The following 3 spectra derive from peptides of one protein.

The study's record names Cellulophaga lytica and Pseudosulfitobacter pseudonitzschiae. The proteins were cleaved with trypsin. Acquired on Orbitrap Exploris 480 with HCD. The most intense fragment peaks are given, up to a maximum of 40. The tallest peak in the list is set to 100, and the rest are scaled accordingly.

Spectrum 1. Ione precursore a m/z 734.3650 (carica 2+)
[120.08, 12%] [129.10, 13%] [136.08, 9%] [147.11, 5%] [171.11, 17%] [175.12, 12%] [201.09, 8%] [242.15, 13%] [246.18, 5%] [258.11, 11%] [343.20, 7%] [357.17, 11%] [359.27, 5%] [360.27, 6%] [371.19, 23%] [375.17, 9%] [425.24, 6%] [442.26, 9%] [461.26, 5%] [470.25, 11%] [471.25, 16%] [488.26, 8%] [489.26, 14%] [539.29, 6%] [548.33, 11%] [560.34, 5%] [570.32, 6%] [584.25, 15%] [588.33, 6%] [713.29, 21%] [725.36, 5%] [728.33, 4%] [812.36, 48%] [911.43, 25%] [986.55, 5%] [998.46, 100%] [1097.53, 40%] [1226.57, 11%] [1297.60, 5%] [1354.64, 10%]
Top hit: LGAEVSVVEYMDR
Certainty: near certain, 99%
Matched peaks: immonium Y at 136.08, b(2) at 171.11, y(1) at 175.12, AE internal at 201.09, b(3) at 242.15, GAE internal at 258.11, a(4) at 343.20, GAEV internal at 357.17, b(4) at 371.19, b(6)-H2O at 539.29, y(4) at 584.25, y(5) at 713.29, p-H2O 2+ at 725.36, y(6) at 812.36, y(7) at 911.43, y(8) at 998.46, y(9) at 1097.53, y(10) at 1226.57, y(11) at 1297.60, y(12) at 1354.64

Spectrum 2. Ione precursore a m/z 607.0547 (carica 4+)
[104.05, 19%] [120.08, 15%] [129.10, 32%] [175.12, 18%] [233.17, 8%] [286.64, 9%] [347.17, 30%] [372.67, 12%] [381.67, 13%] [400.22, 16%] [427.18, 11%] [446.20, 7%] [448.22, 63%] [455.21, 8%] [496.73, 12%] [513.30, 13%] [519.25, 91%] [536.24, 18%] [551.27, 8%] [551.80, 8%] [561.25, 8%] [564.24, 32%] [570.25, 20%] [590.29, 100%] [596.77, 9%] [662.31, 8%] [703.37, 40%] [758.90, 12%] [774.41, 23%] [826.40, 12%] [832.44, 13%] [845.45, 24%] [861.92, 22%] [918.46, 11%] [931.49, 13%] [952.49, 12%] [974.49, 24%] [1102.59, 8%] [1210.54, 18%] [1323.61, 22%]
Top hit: MSHAHPTFTEAIKEAALAATGDR
Certainty: near certain, 99%
Matched peaks: immonium M at 104.05, immonium F at 120.08, y(1) at 175.12, y(6)-H2O 2+ at 286.64, y(3) at 347.17, b(7)-H2O 2+ at 372.67, b(7) 2+ at 381.67, KEAA internal at 400.22, b(4) at 427.18, b(8)-H2O 2+ at 446.20, y(4) at 448.22, b(8) 2+ at 455.21, b(9)-H2O 2+ at 496.73, y(5) at 519.25, a(5) at 536.24, b(15) 3+ at 551.27, y(11) 2+ at 551.80, b(10)-H2O 2+ at 561.25, b(5) at 564.24, b(10) 2+ at 570.25, y(6) at 590.29, b(11)-H2O 2+ at 596.77, b(12) 2+ at 662.31, y(7) at 703.37, y(15) 2+ at 758.90, y(8) at 774.41, b(15) 2+ at 826.40, y(16) 2+ at 832.44, y(9) at 845.45, b(16) 2+ at 861.92, b(17) 2+ at 918.46, y(18) 2+ at 931.49, y(10) at 974.49, y(11) at 1102.59, b(11) at 1210.54, b(12) at 1323.61

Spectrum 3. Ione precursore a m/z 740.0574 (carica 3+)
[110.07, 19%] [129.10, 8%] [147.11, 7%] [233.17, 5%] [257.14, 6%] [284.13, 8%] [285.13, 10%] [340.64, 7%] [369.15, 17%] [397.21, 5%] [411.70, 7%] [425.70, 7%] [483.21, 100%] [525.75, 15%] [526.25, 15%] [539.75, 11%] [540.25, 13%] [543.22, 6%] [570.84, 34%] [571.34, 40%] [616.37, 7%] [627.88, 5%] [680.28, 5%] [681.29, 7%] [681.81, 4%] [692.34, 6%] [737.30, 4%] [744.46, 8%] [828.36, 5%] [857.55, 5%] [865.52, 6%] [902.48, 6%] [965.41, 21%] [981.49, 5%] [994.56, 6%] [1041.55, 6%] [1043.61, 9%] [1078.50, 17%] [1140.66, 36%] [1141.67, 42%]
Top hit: HFEEHGIDIPGEIKINLEK
Certainty: near certain, 99%
Matched peaks: immonium H at 110.07, y(1)-H2O at 129.10, y(1) at 147.11, a(2) at 257.14, PGE internal at 284.13, b(2) at 285.13, b(5) 2+ at 340.64, b(6) 2+ at 369.15, b(7) 2+ at 425.70, b(8) 2+ at 483.21, b(9) 2+ at 539.75, b(9) 2+ isotope at 540.25, b(4) at 543.22, y(10) 2+ at 570.84, y(10) 2+ isotope at 571.34, y(5) at 616.37, b(5) at 680.28, b(6) at 737.30, y(6) at 744.46, y(7) at 857.55, b(8) at 965.41, y(9) at 1043.61, b(9) at 1078.50, y(10) at 1140.66, y(10) isotope at 1141.67

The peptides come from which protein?
Dihydrolipoyl dehydrogenase (Celly_3023, F0RCV8, Cellulophaga lytica).

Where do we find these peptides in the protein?
HFEEHGIDIPGEIKINLEK (88-106), LGAEVSVVEYMDR (217-229), MSHAHPTFTEAIKEAALAATGDR (462-484).

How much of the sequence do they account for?
11% coverage, from 55 of 488 residues.